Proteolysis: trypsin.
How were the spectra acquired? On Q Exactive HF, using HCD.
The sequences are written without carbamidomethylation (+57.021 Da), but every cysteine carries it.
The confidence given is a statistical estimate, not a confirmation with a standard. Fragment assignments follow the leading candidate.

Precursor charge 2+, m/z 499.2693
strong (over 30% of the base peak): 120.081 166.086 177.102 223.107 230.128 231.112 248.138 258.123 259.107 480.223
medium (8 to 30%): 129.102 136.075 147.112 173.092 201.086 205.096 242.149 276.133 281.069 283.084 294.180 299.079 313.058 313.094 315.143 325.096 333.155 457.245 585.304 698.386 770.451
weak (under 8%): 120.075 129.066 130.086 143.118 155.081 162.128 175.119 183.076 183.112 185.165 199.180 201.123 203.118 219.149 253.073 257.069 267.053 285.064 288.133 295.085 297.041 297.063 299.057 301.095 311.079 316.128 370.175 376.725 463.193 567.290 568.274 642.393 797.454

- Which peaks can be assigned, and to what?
  120.081 = imm. F | 698.386 = y5 | 147.112 = y1 | 129.102 = y1-18 | 457.245 = y3 | 585.304 = y4 | 294.180 = y2 | 173.092 = a2 | 201.086 = b2 | 136.075 = imm. Y | 130.086 = y1-17 | 568.274 = y4-17 | 567.290 = y4-18 | 797.454 = y6 | 183.076 = b2-18

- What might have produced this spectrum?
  {"EAVLQYFK": "99%"}